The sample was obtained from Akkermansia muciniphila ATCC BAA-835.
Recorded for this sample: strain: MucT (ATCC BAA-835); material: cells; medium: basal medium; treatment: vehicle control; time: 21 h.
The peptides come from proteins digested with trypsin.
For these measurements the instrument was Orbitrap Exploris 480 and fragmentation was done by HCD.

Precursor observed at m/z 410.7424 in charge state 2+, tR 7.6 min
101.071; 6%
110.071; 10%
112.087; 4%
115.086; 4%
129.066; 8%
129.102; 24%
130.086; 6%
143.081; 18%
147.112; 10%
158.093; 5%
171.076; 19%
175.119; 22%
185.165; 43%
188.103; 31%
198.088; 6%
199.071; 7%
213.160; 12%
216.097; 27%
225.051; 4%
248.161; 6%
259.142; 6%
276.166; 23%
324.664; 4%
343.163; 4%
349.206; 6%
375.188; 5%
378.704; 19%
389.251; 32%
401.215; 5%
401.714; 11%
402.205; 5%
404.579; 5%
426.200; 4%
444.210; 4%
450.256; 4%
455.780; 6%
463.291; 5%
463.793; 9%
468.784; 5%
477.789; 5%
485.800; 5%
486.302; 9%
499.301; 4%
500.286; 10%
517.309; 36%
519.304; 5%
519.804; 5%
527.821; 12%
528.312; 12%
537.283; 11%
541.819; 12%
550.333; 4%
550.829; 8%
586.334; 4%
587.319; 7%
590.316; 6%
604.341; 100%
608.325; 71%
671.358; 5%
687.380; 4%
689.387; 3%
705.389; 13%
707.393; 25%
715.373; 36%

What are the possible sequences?
IVASTTTK
Match probability: 0.99

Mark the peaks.
y1-H2O 129.102 | y1-NH3 130.086 | y1 147.112 | a2 185.165 | b2 213.160 | y2 248.161 | y3 349.206 | y4 450.256 | y5 537.283 | y6-H2O 590.316 | y6 608.325 | y7-H2O 689.387 | y7 707.393